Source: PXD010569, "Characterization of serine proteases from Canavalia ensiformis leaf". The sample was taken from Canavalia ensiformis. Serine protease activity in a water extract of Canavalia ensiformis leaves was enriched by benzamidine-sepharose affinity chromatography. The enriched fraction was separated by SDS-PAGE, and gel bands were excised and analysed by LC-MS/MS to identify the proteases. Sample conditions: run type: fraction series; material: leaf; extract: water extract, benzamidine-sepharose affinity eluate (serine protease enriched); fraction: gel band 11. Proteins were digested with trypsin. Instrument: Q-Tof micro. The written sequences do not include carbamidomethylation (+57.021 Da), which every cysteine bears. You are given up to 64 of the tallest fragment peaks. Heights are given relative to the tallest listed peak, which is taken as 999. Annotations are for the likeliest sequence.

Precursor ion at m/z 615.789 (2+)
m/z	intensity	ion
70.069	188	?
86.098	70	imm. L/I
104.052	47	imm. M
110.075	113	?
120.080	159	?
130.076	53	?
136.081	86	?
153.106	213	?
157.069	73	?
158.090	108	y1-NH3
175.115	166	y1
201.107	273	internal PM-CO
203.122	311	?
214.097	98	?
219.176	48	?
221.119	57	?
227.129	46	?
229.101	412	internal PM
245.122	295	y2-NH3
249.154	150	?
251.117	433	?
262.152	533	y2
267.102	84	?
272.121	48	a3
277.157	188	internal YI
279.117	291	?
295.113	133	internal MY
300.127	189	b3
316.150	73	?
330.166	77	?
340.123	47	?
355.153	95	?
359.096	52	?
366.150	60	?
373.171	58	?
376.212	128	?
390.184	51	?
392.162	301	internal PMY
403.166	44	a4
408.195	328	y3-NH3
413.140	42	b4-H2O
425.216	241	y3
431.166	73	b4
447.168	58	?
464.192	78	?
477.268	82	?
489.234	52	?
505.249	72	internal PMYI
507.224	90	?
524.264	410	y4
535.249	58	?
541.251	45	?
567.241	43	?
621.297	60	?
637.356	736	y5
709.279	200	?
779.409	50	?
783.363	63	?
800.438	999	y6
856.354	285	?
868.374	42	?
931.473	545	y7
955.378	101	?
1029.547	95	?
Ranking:
* SDPMYIVYSR	almost certain
Modified residues: none; Calculated monoisotopic mass: 1229.5751 Da; Order not fixed by the main ion series: S1-P3